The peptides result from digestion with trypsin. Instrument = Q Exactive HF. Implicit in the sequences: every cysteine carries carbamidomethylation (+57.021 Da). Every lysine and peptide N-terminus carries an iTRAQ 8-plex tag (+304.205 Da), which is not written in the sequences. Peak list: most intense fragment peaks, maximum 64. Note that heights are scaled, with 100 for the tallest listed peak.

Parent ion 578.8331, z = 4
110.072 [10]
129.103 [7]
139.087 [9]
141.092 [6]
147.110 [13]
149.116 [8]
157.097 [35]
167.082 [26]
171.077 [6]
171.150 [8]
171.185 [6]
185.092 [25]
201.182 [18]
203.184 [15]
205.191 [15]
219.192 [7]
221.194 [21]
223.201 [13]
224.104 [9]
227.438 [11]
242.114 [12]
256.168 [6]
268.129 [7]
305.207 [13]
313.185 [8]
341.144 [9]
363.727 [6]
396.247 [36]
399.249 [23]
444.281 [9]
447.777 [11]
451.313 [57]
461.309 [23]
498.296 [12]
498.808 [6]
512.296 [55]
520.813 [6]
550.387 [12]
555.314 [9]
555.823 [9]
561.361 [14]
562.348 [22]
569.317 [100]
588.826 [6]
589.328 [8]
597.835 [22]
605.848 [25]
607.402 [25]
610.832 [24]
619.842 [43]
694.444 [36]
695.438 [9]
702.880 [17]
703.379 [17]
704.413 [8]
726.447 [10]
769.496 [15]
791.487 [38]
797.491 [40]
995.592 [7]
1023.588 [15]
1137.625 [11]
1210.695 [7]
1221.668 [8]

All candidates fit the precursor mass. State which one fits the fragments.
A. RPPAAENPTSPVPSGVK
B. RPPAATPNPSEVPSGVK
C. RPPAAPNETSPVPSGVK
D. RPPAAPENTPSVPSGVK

RPPAAPENTPSVPSGVK, choice D.

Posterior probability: 99%
Peak assignments:
GV-CO internal 129.103
GV internal 157.097
PS-H2O internal 167.082
PS internal 185.092
PSG internal 242.114
PEN internal 341.144
b4 2+ 363.727
y5 2+ 396.247
b5 2+ 399.249
b6 2+ 447.777
y1 451.313
b1 461.309
b7 2+ 512.296
y2 550.387
b8 2+ 569.317
y3 607.402
b9-H2O 2+ 610.832
b9 2+ 619.842
y4 694.444
b11-H2O 2+ 702.880
b11-NH3 2+ 703.379
b4 726.447
a5 769.496
y5 791.487
b5 797.491
a7 995.592
b7 1023.588
b8 1137.625
b9-NH3 1221.668